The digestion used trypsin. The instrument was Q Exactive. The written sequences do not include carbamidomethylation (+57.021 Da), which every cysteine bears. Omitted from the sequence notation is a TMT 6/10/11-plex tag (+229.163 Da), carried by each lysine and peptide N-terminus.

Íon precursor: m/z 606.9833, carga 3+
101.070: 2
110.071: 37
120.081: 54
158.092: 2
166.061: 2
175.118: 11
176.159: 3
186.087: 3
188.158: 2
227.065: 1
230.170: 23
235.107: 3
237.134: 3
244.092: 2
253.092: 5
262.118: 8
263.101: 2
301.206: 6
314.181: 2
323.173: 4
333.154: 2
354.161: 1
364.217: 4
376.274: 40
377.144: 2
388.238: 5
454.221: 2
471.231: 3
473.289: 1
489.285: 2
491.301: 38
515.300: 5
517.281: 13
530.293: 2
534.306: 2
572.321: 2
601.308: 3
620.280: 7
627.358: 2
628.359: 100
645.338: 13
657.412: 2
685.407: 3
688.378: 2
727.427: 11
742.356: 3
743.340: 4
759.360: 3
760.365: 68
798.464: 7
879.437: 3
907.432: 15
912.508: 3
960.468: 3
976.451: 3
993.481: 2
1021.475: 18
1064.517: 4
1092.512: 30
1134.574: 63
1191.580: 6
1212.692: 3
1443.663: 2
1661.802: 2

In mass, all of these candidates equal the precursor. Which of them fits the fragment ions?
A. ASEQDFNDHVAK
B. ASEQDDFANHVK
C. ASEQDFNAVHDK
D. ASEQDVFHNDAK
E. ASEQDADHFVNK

ASEQDFNAVHDK, option C. Series b and y, matched ions: 12 for A, 8 for B, 18 for C, 8 for D and 8 for E.

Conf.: near certain
Fragment assignments: 376.274 -> y_1, 491.301 -> y_2, 628.359 -> y_3, 727.427 -> y_4, 364.217 -> y_4++, 798.464 -> y_5, 912.508 -> y_6, 530.293 -> y_7++, 301.206 -> b_1, 388.238 -> b_2, 517.281 -> b_3, 645.338 -> b_4, 760.365 -> b_5, 907.432 -> b_6, 1021.475 -> b_7, 1092.512 -> b_8, 1191.580 -> b_9, 1443.663 -> b_11, 473.289 -> y_2-H2O, 742.356 -> b_5-H2O, 743.340 -> b_5-NH3, 489.285 -> a_3, 879.437 -> a_6, 993.481 -> a_7, 1064.517 -> a_8, 601.308 -> parent-NH3+++, 158.092 -> int NA-CO, 186.087 -> int NA, 235.107 -> int DF-CO, 237.134 -> int VH, 244.092 -> int QD, 253.092 -> int HD, 262.118 -> int FN, 263.101 -> int DF, 333.154 -> int FNA, 377.144 -> int DFN, 101.070 -> immonium Q, 110.071 -> immonium H, 120.081 -> immonium F, 230.170 -> whole tag